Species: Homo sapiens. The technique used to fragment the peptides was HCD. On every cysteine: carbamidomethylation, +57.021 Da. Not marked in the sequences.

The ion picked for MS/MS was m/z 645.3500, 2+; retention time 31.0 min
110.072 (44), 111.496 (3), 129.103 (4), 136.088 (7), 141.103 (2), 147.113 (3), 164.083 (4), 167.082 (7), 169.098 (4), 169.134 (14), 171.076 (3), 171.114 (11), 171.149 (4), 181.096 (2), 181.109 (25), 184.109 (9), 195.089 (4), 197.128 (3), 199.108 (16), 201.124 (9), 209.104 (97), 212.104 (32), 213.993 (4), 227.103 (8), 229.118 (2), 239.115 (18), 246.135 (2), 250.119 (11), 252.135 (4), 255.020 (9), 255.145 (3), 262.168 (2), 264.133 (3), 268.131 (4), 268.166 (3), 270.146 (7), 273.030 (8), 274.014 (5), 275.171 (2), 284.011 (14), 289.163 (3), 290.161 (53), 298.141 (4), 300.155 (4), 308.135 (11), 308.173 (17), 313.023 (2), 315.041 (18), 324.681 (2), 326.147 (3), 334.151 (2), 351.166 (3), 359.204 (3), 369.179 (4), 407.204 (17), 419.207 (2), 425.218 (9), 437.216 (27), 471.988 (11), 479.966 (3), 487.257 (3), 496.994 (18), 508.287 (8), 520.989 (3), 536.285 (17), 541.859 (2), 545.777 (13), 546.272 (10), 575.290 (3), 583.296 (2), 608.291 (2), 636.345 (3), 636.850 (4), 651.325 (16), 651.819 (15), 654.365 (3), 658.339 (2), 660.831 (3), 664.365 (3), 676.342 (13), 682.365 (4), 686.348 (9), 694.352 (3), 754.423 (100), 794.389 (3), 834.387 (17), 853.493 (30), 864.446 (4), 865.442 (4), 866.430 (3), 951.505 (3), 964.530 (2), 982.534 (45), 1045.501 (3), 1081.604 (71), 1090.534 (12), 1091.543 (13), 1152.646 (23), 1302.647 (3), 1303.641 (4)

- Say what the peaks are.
  359.204 is y3; 754.423 is y7; 853.493 is y8; 982.534 is y9; 1081.604 is y10; 1152.646 is y11; 209.104 is b2; 308.173 is b3; 437.216 is b4; 536.285 is b5; 255.145 is y2-NH3; 964.530 is y9-H2O; 290.161 is b3-H2O; 419.207 is b4-H2O; 181.109 is a2; 508.287 is a5; 636.345 is parent-H2O^2+; 141.103 is internal-PA-CO; 169.098 is internal-PA; 169.134 is internal-VP-CO; 171.114 is internal-AV; 197.128 is internal-VP; 201.124 is internal-VE-CO; 229.118 is internal-VE; 268.166 is internal-VPA; 300.155 is internal-AVE; 110.072 is immonium H; 636.850 is parent-H2O^2+ M+1

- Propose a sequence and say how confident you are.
  HAVEVPAVQSPR
Match confidence: highly likely, 90%

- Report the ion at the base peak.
  The peak at m/z 754.423 is assigned to y7, which represents the last 7 residues (PAVQSPR), charge 1+.

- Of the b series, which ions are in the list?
  b2, b3, b4 and b5.

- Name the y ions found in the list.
  y3, y7, y8, y9, y10 and y11.